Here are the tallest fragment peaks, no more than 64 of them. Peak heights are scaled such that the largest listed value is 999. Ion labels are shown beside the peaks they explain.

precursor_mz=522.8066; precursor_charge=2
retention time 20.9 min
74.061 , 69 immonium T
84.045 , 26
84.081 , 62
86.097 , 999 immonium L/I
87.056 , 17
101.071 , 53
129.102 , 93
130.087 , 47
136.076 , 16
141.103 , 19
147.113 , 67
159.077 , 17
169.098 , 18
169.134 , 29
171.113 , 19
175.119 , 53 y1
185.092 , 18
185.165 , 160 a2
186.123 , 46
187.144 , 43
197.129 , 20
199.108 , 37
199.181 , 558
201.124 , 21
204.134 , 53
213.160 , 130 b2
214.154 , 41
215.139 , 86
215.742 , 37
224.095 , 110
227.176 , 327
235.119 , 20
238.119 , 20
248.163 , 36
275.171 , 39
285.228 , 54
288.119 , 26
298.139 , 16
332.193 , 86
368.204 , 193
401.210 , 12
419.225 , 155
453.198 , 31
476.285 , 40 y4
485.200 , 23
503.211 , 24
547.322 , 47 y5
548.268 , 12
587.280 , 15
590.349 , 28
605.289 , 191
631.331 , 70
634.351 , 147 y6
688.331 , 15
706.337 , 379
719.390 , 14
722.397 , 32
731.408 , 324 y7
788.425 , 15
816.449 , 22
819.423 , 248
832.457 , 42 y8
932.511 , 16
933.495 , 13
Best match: VLTPSATVTR [99%]
Calculated monoisotopic mass: 1043.5975 Da; Matched intensity: 35%; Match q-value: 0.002; From protein: Titin (Ttn, A2ASS6); Species: Mus musculus; Neutral mass: 1043.599 Da; Peptide ends: one end was not made by the enzyme; Order not fixed by the main ion series: V1-L2, T7-T9

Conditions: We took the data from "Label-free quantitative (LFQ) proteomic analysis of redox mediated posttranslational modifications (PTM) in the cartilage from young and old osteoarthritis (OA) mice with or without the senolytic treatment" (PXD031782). Sample from Mus musculus. The sample: strain: C57BL/6; material: knee joint cartilage; health: osteoarthritis (anterior cruciate ligament transection). The digest was prepared with trypsin. Mass spectrometer used: Q Exactive HF.